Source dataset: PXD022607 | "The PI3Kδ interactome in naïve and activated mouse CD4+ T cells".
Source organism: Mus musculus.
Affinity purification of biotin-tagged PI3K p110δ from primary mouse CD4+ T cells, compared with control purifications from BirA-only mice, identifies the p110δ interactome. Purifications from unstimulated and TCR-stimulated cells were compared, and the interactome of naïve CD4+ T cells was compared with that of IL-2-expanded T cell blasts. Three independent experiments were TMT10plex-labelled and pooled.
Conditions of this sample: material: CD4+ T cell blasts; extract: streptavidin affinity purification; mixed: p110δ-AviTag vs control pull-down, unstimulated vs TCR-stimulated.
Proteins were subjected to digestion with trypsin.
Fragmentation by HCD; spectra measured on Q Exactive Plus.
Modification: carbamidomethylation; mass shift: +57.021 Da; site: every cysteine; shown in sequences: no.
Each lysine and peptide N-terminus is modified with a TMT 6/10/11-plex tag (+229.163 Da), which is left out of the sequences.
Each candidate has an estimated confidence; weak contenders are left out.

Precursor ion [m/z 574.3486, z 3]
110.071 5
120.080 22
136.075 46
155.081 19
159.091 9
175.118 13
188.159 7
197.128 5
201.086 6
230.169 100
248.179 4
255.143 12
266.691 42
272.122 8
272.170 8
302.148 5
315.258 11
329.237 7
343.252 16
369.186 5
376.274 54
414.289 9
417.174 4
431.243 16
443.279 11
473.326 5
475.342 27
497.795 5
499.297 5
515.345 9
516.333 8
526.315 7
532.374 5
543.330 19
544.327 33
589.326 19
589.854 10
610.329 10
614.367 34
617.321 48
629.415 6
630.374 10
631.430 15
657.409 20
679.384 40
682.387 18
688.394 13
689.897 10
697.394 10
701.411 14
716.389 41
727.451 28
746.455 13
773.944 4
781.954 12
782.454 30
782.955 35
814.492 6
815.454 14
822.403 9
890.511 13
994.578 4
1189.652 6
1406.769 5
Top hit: LAEALYIADRK
How sure: 99%
Next best: none found
Monoisotopic mass: 1720.0289 Da
Intensity explained: 42%
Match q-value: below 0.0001
Neutral mass: 1720.024 Da
Order not shown by the fragments: I7-D9
Interpreted peaks:
y1: 376.27
y2: 532.37
y2++: 266.69
y6: 994.58
y6++: 497.80
y8++: 589.85
y10++: 689.90
b1: 343.25
b2: 414.29
b3: 543.33
b4: 614.37
b5: 727.45
b6: 890.51
b9: 1189.65
y3-NH3: 630.37
y4-NH3: 701.41
y5-NH3: 814.49
a1: 315.26
int. AEA: 272.12
imm. Y: 136.08
whole tag: 230.17